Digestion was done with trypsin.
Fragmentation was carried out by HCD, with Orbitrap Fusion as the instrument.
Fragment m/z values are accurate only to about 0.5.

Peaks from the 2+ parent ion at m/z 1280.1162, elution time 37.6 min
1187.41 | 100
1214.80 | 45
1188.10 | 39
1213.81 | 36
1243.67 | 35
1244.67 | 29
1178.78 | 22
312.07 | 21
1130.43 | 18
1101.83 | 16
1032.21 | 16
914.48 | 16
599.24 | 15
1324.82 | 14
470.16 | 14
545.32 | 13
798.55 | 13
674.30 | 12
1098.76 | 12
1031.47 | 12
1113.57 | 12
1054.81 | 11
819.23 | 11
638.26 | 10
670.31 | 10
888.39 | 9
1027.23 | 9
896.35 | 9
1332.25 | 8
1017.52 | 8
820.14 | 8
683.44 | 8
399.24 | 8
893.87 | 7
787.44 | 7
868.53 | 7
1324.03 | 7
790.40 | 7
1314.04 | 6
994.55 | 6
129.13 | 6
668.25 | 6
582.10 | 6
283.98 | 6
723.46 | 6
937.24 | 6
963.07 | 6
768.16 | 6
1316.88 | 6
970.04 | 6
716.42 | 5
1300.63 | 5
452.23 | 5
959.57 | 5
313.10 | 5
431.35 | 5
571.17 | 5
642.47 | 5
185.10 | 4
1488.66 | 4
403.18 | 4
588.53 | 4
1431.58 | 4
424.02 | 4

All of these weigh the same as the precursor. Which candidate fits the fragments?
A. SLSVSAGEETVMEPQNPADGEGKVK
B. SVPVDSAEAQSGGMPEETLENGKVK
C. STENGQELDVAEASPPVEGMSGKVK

It's B: SVPVDSAEAQSGGMPEETLENGKVK.

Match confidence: very strong, 99%
Marked peaks: 129.13 -> y1-H2O+; 283.98 -> b3+; 431.35 -> y4+; 470.16 -> a5+; 545.32 -> y5+; 638.26 -> b7-H2O+; 674.30 -> y6+; 716.42 -> y13++; 787.44 -> y7+; 888.39 -> y8+; 1017.52 -> y9+; 1031.47 -> y20++; 1187.41 -> y23++; 1243.67 -> y11+; 1244.67 -> y11+ isotope; 1431.58 -> y13+; 1488.66 -> y14+